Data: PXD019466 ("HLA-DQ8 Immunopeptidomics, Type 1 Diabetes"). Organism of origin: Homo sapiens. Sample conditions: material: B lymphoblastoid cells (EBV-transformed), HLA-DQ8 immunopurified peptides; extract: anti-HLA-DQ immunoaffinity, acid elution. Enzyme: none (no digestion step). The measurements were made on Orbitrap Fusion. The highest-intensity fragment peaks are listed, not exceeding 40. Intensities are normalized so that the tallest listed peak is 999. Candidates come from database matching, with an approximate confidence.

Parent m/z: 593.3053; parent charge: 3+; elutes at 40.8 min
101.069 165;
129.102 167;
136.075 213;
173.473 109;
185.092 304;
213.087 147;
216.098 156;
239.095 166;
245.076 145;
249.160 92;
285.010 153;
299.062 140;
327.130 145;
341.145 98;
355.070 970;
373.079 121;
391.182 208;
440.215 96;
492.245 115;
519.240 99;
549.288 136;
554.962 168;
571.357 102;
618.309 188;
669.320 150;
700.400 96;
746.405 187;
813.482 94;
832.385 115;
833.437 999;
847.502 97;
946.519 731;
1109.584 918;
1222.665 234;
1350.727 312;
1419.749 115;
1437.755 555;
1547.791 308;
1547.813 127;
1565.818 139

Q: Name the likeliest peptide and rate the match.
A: DPQSGALYISKVQKED (0.99)

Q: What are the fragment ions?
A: 136.075 is imm(Y), 185.092 is a2, 213.087 is b2, 216.098 is internal-QS, 245.076 is y2-H2O, 341.145 is b3, 391.182 is y3, 519.240 is y4, 554.962 is y15+++, 618.309 is y5, 669.320 is b7, 746.405 is y6, 832.385 is b8, 833.437 is y7, 946.519 is y8, 1109.584 is y9, 1222.665 is y10, 1350.727 is y12, 1419.749 is y13-H2O, 1437.755 is y13, 1547.813 is y14-H2O, 1565.818 is y14